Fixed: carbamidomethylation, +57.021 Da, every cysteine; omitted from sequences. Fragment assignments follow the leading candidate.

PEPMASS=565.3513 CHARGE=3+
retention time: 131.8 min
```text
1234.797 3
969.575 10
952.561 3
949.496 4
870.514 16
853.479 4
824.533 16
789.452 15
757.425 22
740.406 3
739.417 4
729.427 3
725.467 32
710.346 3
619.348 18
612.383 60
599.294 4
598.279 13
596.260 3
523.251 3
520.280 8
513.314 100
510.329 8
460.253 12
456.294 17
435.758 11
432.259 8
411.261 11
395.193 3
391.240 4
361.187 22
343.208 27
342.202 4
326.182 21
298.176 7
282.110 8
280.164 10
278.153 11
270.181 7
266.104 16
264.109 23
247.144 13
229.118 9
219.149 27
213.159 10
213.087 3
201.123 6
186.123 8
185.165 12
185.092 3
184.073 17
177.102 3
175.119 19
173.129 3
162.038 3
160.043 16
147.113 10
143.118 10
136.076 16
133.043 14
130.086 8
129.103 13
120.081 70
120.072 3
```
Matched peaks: 175.119 is y1+, 343.208 is y3+, 456.294 is y4+, 513.314 is y5+, 612.383 is y6+, 725.467 is y7+, 824.533 is y8+, 1234.797 is y12+, 247.144 is b2+, 361.187 is b3+, 460.253 is b4+, 757.425 is b7+, 870.514 is b8+, 969.575 is b9+, 326.182 is y3-NH3+, 510.329 is y10-NH3++, 739.417 is b7-H2O+, 853.479 is b8-NH3+, 219.149 is a2+, 432.259 is a4+, 729.427 is a7+, 173.129 is TV-CO internal, 185.165 is VI-CO internal, 201.123 is TV internal, 213.159 is VI internal, 270.181 is LVG internal, 280.164 is VPT-H2O internal, 298.176 is VPT internal, 411.261 is PTVI internal, 120.081 is imm. F
Best hit: FVNVPTVIVLVGLPAR (confidence 99%)
Mods: none
Elemental formula: C81H136N20O19
Matched intensity: 66%
Cleavages seen: 11 of 15
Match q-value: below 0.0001
From protein: 6-phosphofructo-2-kinase domain-containing protein (NEMVEDRAFT_v1g172607, A7SNT5)
Organism: Nematostella vectensis
Measured neutral mass: 1693.032 Da
Order not fixed by the main ion series: F1-V2, P5-V7, P14-A15

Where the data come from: The sample under study is from Nematostella vectensis. The study compares proteomes, especially toxin abundances, across life stages of the sea anemone Nematostella vectensis. Unfertilized eggs (4 replicates) were re-run separately from other stages to avoid carry-over of abundant adult toxins, and one adult female sample was re-run for comparability with the earlier dataset. The enzyme used for digestion was trypsin. Recorded with HCD fragmentation (instrument: Q Exactive).